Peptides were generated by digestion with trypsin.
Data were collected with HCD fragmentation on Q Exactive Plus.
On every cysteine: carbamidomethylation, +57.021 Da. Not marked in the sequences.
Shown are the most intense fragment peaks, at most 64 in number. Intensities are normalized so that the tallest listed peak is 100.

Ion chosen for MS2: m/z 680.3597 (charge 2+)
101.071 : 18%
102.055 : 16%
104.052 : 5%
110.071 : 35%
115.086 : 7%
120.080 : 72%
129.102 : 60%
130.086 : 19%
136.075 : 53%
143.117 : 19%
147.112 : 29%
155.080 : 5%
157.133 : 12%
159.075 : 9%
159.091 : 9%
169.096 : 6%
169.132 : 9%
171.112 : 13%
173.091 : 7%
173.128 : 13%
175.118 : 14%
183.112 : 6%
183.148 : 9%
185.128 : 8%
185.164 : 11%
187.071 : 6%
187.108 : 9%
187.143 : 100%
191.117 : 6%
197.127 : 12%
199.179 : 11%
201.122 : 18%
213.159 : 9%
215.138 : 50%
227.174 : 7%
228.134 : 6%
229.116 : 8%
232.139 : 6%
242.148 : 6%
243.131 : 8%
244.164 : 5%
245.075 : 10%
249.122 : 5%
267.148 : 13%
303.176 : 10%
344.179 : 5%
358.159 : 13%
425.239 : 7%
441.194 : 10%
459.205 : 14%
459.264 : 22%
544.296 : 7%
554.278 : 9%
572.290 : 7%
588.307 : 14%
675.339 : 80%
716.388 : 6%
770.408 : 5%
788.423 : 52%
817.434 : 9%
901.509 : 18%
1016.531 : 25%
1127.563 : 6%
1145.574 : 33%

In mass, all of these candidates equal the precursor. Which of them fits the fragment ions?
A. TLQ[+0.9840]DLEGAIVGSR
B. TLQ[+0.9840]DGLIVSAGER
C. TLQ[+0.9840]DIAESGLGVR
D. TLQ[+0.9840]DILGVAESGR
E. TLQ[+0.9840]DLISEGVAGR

E, which is TLQ[+0.9840]DLISEGVAGR. Compare the matched b and y ions: 9 for A, 7 for B, 9 for C, 11 for D and 14 for E.

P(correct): 99%
Labelled peaks: 175.118 is y1+ | 232.139 is y2+ | 303.176 is y3+ | 459.264 is y5+ | 588.307 is y6+ | 675.339 is y7+ | 788.423 is y8+ | 901.509 is y9+ | 1016.531 is y10+ | 1145.574 is y11+ | 215.138 is b2+ | 344.179 is b3+ | 459.205 is b4+ | 572.290 is b5+ | 770.408 is y8-H2O+ | 1127.563 is y11-H2O+ | 197.127 is b2-H2O+ | 441.194 is b4-H2O+ | 554.278 is b5-H2O+ | 187.143 is a2+ | 544.296 is a5+ | 143.117 is internal VA-CO | 159.075 is internal EG-CO | 171.112 is internal VA | 173.128 is internal IS-CO | 183.112 is internal IS-H2O | 187.071 is internal EG | 199.179 is internal LI-CO | 201.122 is internal IS | 227.174 is internal LI | 228.134 is internal GVA | 229.116 is internal DL | 243.131 is internal LQ[+0.9840] | 245.075 is internal Q[+0.9840]D | 358.159 is internal LQ[+0.9840]D | 102.055 is imm. E